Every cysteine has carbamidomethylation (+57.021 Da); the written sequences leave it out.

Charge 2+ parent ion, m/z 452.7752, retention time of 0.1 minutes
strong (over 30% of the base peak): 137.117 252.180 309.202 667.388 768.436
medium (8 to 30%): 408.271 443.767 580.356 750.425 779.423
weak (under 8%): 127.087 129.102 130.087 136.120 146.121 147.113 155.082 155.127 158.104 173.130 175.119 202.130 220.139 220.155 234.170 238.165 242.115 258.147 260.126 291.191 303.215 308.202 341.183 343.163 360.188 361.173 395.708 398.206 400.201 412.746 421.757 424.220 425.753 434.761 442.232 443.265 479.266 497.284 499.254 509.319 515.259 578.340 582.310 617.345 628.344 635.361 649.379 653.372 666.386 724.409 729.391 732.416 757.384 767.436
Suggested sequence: K[Label:13C(6)15N(2)]TSATVGPK[Label:13C(6)15N(2)]
Posterior probability: 99%
Mods: a heavy SILAC label on K1 and a heavy SILAC label on K9 | Calculated monoisotopic mass: 903.5360 Da | Backbone bonds with an ion: 8 of 8 | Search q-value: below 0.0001 | Protein: Histone H2AX (H2AX, P16104) | Position in protein: 120-128
Peak annotations:
| m/z | ion |
|---|---|
| 127.087 | internal GP-CO |
| 137.117 | y1-H2O |
| 155.082 | internal GP |
| 155.127 | y1 |
| 220.155 | b2-H2O |
| 234.170 | y2-H2O |
| 238.165 | b2 |
| 242.115 | internal TSA-H2O |
| 252.180 | y2 |
| 258.147 | internal TVG |
| 260.126 | internal TSA |
| 291.191 | y3-H2O |
| 309.202 | y3 |
| 361.173 | internal TSAT |
| 408.271 | y4 |
| 443.767 | prec-H2O++ |
| 497.284 | b5 |
| 509.319 | y5 |
| 578.340 | b6-H2O |
| 580.356 | y6 |
| 635.361 | b7-H2O |
| 649.379 | y7-H2O |
| 653.372 | b7 |
| 667.388 | y7 |
| 732.416 | b8-H2O |
| 750.425 | b8 |
| 768.436 | y8 |

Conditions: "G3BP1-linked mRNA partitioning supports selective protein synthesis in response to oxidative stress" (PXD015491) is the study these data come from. Sample organism: Homo sapiens. Recorded for this sample: strain: PC-3; material: cells; extract: streptavidin pull-down of APEX-biotinylated proteins; silac mix: light empty-vector APEX control and heavy APEX-G3BP1. The protease here was trypsin. Mass spectrometer: Orbitrap Fusion Lumos. Fragmentation method: HCD.